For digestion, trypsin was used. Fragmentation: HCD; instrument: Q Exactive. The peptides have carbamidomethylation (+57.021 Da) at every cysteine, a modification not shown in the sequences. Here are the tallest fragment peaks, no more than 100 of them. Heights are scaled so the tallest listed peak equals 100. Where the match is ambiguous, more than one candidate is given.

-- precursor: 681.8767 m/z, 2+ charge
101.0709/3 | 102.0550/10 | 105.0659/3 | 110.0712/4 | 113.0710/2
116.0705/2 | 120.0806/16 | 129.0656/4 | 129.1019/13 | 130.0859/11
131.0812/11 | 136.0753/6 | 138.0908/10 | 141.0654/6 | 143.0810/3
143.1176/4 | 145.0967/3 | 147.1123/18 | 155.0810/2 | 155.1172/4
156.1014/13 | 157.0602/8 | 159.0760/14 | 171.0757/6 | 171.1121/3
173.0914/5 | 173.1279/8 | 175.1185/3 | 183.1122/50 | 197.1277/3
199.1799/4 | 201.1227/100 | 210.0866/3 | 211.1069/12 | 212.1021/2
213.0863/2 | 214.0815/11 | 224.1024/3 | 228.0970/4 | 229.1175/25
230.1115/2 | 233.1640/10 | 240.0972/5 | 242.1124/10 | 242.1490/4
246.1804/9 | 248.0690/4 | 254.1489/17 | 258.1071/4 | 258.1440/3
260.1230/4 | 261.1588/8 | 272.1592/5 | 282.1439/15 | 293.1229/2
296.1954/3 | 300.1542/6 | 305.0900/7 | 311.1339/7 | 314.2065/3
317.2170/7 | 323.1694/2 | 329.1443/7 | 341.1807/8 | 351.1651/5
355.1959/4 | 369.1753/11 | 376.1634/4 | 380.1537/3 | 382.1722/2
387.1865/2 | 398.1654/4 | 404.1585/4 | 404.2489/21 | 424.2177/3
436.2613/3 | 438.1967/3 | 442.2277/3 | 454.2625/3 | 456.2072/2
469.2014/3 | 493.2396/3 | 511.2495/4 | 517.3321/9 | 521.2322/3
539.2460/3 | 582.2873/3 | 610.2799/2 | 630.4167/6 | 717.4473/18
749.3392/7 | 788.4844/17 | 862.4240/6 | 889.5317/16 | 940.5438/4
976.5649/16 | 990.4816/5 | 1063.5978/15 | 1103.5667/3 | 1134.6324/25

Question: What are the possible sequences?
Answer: EVASSTASLISAVK
Assignment confidence: very strong

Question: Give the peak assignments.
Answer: 102.0550 (a1), 129.1019 (y1-H2O), 130.0859 (y1-NH3), 131.0812 (int AS-CO), 141.0654 (int AS-H2O), 143.1176 (int VA-CO), 145.0967 (int TA-CO), 147.1123 (y1), 155.0810 (int TA-H2O), 159.0760 (int AS), 171.1121 (int VA), 173.0914 (int TA), 201.1227 (a2), 211.1069 (b2-H2O), 229.1175 (b2), 242.1124 (int STA-H2O), 246.1804 (y2), 258.1440 (int VAS), 260.1230 (int STA), 272.1592 (a3), 282.1439 (b3-H2O), 296.1954 (int SLI-H2O), 300.1542 (b3), 314.2065 (int SLI), 317.2170 (y3), 369.1753 (b4-H2O), 387.1865 (b4), 404.2489 (y4), 436.2613 (y9-H2O++), 456.2072 (b5-H2O), 517.3321 (y5), 630.4167 (y6), 717.4473 (y7), 788.4844 (y8), 889.5317 (y9), 976.5649 (y10), 1063.5978 (y11), 1134.6324 (y12)

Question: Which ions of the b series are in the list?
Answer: b2, b3 and b4.

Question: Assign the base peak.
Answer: Assignment for m/z 201.1227: a2, i.e. the first 2 residues (EV), charge 1+, minus CO.